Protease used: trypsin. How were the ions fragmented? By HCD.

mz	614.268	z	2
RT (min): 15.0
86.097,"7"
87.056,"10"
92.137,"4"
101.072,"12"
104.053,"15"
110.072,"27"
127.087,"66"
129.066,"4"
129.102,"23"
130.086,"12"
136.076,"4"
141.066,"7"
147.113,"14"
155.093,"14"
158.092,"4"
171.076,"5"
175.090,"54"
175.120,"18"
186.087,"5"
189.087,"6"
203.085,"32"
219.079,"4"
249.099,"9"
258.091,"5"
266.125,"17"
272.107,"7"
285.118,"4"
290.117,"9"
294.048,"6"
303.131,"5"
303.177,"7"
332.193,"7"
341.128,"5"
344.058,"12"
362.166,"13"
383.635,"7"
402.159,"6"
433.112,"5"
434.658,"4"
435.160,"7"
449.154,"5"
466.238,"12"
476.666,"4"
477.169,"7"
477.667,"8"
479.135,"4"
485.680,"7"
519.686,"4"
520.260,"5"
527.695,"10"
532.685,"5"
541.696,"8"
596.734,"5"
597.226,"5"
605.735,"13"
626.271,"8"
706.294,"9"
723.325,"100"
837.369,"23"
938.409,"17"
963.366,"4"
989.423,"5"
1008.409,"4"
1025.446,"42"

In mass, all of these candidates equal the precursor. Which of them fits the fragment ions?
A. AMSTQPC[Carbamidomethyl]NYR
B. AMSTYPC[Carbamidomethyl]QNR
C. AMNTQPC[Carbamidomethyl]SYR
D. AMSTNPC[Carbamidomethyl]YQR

Answer: D

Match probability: 99%
Fragment matches: 87.06 (imm(N)) | 101.07 (imm(Q)) | 104.05 (imm(M)) | 136.08 (imm(Y)) | 158.09 (y(1)-NH3) | 171.08 (int. ST-H2O) | 175.09 (a(2)) | 175.12 (y(1)) | 189.09 (int. ST) | 203.09 (b(2)) | 219.08 (int. MS) | 258.09 (int. PC[Carbamidomethyl]) | 272.11 (b(3)-H2O) | 285.12 (int. STN-H2O) | 290.12 (b(3)) | 303.13 (int. STN) | 303.18 (y(2)) | 362.17 (y(5)(2+)) | 466.24 (y(3)) | 626.27 (y(4)) | 706.29 (y(5)-NH3) | 723.33 (y(5)) | 837.37 (y(6)) | 938.41 (y(7)) | 1008.41 (y(8)-NH3) | 1025.45 (y(8))